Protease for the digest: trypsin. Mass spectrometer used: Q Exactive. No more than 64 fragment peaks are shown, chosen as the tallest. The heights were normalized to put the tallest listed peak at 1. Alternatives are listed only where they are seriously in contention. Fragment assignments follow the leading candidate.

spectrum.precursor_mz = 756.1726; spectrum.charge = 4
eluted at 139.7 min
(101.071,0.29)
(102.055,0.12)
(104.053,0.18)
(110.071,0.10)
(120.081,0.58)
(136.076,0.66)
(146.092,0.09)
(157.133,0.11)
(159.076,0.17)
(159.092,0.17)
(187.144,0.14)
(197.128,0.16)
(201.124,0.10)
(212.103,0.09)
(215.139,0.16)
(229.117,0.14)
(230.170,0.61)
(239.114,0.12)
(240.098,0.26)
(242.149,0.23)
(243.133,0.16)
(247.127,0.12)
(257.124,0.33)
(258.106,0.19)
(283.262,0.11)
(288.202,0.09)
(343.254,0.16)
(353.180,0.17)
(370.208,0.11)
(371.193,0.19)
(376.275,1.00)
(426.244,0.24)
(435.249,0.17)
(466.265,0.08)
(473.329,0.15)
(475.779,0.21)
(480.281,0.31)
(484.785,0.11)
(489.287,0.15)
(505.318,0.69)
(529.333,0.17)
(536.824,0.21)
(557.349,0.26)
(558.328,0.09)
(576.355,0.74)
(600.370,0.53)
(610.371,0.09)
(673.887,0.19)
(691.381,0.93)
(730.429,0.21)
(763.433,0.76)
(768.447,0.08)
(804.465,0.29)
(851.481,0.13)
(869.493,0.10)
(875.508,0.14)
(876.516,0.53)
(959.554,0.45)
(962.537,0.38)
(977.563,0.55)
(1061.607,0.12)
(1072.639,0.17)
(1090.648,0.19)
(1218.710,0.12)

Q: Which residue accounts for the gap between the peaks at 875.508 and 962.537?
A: The difference is 87.029, which corresponds to serine (S), residue mass 87.032.

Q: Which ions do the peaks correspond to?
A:
- 101.071: immonium Q
- 102.055: immonium E
- 104.053: immonium M
- 136.076: immonium Y
- 159.076: SA internal
- 159.092: immonium W
- 187.144: LT-CO internal
- 197.128: LT-H2O internal
- 201.124: LD-CO internal
- 215.139: LT internal
- 229.117: LD internal
- 230.170: tag ion
- 240.098: EQ-H2O internal
- 242.149: IQ internal
- 243.133: LE internal
- 257.124: QQ internal
- 258.106: EQ internal
- 343.254: b1
- 353.180: LEQ-H2O internal
- 370.208: IQQ internal
- 371.193: LEQ internal
- 376.275: y1
- 505.318: y2
- 529.333: b2
- 576.355: y3
- 600.370: b3
- 691.381: y4
- 763.433: b4
- 804.465: y5
- 875.508: y6
- 876.516: b5
- 959.554: b6-H2O
- 962.537: y7
- 977.563: b6
- 1061.607: y8
- 1072.639: b7-H2O
- 1090.648: b7
- 1218.710: b8

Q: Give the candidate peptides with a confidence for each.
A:
  [+229.1629]-LWAYLTIQQLLEQMVSALDAEK[+229.1629] (high, 99%)

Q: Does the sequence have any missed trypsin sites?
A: Zero.

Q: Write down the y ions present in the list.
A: y1, y2, y3, y4, y5, y6, y7 and y8.